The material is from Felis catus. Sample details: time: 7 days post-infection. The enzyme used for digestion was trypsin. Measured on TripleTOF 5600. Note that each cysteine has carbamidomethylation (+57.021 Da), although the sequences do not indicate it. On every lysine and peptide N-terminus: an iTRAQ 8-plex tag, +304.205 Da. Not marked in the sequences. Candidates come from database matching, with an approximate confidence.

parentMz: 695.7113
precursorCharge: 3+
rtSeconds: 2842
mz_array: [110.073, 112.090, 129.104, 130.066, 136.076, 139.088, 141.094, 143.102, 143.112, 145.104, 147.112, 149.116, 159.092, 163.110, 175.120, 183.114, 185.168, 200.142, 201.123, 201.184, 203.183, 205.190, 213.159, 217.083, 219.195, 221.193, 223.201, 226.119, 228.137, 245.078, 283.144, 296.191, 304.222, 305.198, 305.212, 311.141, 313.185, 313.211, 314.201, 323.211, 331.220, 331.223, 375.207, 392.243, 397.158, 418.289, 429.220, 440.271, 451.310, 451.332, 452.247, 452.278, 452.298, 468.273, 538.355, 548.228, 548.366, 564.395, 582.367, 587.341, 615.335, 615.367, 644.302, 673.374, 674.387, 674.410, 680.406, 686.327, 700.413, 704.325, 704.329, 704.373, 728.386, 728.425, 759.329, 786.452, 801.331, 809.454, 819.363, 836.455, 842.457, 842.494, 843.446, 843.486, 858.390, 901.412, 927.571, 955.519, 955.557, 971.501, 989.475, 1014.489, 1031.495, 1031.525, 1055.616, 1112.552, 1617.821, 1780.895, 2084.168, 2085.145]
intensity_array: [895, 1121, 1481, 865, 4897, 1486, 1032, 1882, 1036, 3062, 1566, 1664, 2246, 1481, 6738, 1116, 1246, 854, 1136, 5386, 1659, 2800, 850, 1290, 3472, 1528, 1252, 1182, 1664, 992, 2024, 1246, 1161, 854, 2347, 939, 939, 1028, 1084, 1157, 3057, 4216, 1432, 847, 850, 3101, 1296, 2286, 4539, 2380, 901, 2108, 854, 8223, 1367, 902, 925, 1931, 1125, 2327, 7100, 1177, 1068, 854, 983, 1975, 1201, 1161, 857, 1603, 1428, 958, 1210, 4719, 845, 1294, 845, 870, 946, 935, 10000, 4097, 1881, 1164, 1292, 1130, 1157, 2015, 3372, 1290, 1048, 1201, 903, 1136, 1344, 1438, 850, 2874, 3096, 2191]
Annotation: 842.457 (b4); 468.273 (b1); 615.335 (b2); 175.120 (y1); 136.076 (imm. Y); 728.425 (b3); 955.557 (b5); 331.220 (y2); 305.212 (whole tag); 587.341 (a2); 1112.552 (y9-H2O); 704.329 (y5); 429.220 (y3-NH3); 1014.489 (y8-NH3); 686.327 (y5-H2O); 1031.525 (y8); 901.412 (y7-NH3); 313.211 (y2-H2O); 819.363 (y6)
Peptide: YFLNLVLVDEEDRR, secure
Protein's organism: Felis catus
Observed mass: 2084.112 Da